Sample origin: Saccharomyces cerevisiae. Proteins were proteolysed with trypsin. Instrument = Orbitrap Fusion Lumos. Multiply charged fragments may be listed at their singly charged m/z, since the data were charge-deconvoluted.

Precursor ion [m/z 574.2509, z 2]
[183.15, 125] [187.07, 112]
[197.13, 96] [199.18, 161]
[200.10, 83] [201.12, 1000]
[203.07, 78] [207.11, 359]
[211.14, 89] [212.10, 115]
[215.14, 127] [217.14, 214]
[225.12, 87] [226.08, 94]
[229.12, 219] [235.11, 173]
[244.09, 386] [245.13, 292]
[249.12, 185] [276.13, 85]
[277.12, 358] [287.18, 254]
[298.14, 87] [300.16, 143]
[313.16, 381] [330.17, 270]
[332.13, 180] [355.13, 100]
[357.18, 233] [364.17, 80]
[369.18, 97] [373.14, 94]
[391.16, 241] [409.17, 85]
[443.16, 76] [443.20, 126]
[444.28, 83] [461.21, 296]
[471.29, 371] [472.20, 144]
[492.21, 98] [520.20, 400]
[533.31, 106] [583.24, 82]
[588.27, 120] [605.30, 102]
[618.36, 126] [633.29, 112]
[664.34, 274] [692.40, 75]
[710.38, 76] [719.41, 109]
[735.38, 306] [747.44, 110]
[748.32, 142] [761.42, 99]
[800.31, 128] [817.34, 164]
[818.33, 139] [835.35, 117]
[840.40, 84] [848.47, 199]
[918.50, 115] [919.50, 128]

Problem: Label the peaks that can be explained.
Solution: 313.16 -> y2 | 277.12 -> b2 | 391.16 -> b3 | 520.20 -> b4 | 633.29 -> b5 | 748.32 -> b6 | 835.35 -> b7 | 817.34 -> b7-H2O | 818.33 -> b7-NH3 | 249.12 -> a2 | 492.21 -> a4 | 605.30 -> a5 | 355.13 -> int(ENE-H2O) | 357.18 -> int(NEL) | 373.14 -> int(ENE) | 472.20 -> int(NELD)

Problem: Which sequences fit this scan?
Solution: FENELDSFF
Match probability: 0.99

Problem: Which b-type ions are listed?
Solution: b2, b3, b4, b5, b6 and b7.

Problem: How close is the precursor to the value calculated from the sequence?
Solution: Error +0.3 ppm vs. calculated m/z 574.2508.